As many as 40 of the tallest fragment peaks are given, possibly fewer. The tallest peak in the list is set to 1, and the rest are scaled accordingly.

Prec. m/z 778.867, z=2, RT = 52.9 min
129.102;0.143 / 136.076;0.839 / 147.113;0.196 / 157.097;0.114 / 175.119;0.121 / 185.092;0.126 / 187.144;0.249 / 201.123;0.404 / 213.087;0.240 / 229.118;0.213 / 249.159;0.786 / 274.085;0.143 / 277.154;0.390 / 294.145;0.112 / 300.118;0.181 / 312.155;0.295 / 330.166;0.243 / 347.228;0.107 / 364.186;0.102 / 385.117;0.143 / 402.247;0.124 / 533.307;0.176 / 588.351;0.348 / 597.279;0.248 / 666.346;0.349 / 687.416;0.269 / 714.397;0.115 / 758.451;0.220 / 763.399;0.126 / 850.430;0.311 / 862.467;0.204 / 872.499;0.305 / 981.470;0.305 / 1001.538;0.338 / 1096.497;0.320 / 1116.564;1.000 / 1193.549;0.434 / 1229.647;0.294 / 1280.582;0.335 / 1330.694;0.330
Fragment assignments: 129.102 = y1-H2O; 136.076 = imm. Y; 147.113 = y1; 157.097 = int SP-CO; 185.092 = int SP; 201.123 = int TV; 213.087 = int PD; 249.159 = a2; 277.154 = b2; 300.118 = int SPD; 347.228 = y3; 364.186 = b3; 533.307 = y4; 597.279 = y10++; 763.399 = y6; 850.430 = y7; 981.470 = y8; 1096.497 = y9; 1193.549 = y10; 1280.582 = y11
Peptide call: LYSPDMSTEWTVK
ID confidence: 99%
Other candidates: nothing close
Modified residues: none; Formula: C70H105N15O23S; Intensity explained: 52%; Order not fixed by the main ion series: L1-Y2, T8-E9, T11-V12

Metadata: The sample: organism: Metallosphaera javensis and Candidatus Micrarchaeota ARM-1; material: whole cells; treatment: co-culture with symbiont ARM-1. Protease: trypsin. Acquired on Orbitrap Exploris 480 with HCD.